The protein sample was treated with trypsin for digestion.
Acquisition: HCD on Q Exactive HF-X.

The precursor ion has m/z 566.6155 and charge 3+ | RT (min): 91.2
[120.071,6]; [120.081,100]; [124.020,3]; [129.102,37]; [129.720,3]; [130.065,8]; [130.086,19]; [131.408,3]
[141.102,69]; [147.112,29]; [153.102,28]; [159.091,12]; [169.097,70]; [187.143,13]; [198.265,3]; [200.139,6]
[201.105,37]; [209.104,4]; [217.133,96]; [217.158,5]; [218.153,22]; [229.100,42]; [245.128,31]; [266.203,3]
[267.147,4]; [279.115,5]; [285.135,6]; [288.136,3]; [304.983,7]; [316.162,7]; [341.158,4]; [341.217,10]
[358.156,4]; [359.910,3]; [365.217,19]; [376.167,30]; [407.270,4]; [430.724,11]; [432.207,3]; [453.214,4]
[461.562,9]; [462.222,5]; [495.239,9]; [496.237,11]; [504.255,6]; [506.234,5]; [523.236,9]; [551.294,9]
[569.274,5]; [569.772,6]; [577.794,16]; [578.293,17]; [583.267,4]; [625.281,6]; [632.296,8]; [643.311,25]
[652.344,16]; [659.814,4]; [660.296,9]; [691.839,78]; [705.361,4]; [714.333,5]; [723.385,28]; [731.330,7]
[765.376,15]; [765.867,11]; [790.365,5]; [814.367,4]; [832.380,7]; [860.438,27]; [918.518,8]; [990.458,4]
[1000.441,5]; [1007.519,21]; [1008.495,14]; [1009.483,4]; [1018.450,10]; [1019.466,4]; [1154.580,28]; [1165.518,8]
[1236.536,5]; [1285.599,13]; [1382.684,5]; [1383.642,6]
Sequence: APFPMFFHATWFAK - confident
Mods: none | Explained intensity: 79% | Bond coverage: 12 of 13
Fragment ions: immonium F at 120.081, internal PF-CO at 217.133, y11++ at 691.839, b2 at 169.097, a2 at 141.102, internal PM at 229.100, internal PM-CO at 201.105, y1-H2O at 129.102, internal PF at 245.128, internal FPM at 376.167, y1 at 147.112, y9 at 1154.580, y6 at 723.385, y7 at 860.438, y10++ at 643.311, y2 at 218.153, y8 at 1007.519, y3 at 365.217, y1-NH3 at 130.086, y9++ isotope at 578.293, y9++ at 577.794, y5 at 652.344, y12++ at 765.376, y10 at 1285.599, immonium W at 159.091, y7++ at 430.724, y11+++ at 461.562, y4 at 551.294, internal PMFFH at 660.296, internal FPMF at 523.236, internal PMFFHA at 731.330, b3 at 316.162, y9-NH3++ isotope at 569.772, y2-H2O at 200.139, internal FH at 285.135, y8++ at 504.255, y9-NH3++ at 569.274, y11 at 1382.684, internal MF at 279.115, internal HA at 209.104, y6-H2O at 705.361, internal TW at 288.136